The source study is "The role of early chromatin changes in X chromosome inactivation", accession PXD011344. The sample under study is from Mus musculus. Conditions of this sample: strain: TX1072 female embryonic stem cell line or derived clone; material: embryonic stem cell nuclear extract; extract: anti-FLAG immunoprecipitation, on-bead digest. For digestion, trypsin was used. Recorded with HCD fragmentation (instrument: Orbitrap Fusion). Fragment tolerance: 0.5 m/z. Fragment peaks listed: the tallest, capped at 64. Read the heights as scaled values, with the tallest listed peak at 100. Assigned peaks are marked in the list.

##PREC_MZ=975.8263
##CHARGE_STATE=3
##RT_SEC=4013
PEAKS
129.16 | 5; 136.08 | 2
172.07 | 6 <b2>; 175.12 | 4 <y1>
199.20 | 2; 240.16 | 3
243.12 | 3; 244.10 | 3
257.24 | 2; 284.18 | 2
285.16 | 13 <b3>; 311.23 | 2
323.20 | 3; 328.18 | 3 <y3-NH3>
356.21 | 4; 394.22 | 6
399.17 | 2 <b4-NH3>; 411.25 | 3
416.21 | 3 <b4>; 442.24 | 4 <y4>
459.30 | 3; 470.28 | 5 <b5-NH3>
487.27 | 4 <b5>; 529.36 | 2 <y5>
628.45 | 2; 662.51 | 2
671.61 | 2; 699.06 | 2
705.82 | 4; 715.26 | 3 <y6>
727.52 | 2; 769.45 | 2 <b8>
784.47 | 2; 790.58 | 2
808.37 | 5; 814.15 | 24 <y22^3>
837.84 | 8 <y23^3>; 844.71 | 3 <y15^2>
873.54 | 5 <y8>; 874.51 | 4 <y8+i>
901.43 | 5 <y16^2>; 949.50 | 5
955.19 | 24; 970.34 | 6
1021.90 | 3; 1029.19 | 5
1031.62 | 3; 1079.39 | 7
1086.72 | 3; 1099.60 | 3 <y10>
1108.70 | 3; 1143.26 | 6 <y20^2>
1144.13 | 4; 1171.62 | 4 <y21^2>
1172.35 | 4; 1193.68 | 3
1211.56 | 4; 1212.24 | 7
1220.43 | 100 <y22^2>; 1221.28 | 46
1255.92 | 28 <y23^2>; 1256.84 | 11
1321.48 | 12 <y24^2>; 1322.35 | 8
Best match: GNLMAPGQNLQNSERSEILGTWSPAVR
Assignment confidence: firm, 99%
Modified residues: none
Molecular formula: C124H201N39O41S
Mass error: +0.3 ppm
Share of listed intensity explained: 55%
Measured neutral mass: 2924.457 Da
Order not fixed by the main ion series: G1-N2, N9-Q11, S13-E17, G20-T21, P24-V26